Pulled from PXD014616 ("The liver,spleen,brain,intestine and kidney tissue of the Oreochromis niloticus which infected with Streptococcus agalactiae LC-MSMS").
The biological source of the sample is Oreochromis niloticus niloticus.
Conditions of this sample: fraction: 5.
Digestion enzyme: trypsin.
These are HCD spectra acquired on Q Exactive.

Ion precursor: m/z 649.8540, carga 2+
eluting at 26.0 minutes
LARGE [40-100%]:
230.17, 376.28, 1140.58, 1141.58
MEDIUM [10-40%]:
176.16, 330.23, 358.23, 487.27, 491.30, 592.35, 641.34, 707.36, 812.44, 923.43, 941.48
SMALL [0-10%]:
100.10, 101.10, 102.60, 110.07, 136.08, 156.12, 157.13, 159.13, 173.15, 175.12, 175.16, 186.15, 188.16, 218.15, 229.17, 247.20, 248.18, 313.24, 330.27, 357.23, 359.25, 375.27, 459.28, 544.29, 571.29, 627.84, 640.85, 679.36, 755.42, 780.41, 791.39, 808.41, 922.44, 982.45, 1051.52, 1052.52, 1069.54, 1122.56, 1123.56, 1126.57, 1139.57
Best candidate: [+229.1629]-QEGYTDK[+229.1629] [near certain]
Formula: C51[13C]8H93N11[15N]2O19
Calculated monoisotopic mass: 1297.6920 Da
Matched intensity: 67%
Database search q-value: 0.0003
Source protein: Crystallin, zeta (quinone reductase) (CRYZ, I3KIK2)
Protein's organism: Oreochromis niloticus
Ions assigned: 136.08 [imm Y], 230.17 [intact tag], 330.23 [a1], 358.23 [b1], 359.25 [y1-NH3], 376.28 [y1], 459.28 [a2], 487.27 [b2], 491.30 [y2], 544.29 [b3], 592.35 [y3], 640.85 [precursor-H2O++], 641.34 [precursor-NH3++], 679.36 [a4], 707.36 [b4], 755.42 [y4], 780.41 [a5], 808.41 [b5], 812.44 [y5], 923.43 [b6], 941.48 [y6]